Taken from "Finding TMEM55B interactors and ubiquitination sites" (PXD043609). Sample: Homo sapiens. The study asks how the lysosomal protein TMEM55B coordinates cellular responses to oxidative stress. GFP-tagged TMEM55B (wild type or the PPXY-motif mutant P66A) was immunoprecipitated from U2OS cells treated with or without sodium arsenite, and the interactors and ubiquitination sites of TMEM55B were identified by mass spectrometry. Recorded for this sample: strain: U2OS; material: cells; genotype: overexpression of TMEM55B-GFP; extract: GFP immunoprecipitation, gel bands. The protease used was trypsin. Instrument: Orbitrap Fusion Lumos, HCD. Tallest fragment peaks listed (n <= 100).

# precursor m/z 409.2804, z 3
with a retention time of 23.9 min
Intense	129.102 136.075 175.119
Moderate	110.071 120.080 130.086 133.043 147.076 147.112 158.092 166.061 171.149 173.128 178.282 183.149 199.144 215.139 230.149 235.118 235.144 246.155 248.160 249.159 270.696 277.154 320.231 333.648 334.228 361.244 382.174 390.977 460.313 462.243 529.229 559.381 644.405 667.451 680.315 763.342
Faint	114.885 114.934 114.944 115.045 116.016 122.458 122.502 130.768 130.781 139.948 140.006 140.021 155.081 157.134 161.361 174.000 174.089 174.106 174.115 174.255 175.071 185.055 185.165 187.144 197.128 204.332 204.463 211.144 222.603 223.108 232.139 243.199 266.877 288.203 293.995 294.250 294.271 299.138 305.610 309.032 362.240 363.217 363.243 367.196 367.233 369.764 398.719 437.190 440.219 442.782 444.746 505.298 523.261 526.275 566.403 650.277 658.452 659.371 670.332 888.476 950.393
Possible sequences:
#1 TKKPIVVVLTK, probability 99%
Chemical formula: C58H108N14O14; Calculated mass: 1224.8169 Da; Mass error: +2.0 ppm; Backbone bonds with an ion: 7 of 10; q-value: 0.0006; Protein's organism: Homo sapiens; Measured neutral mass: 1224.819 Da; Stretches of unproven order: T1-K2, K3-I5
Fragment matches: 129.102 [y1-18], 248.160 [y2], 460.313 [y4], 361.244 [y3], 147.112 [y1], 559.381 [y5], 230.149 [b2], 667.451 [b6], 334.228 [b6^2], 130.086 [y1-17], 658.452 [y6]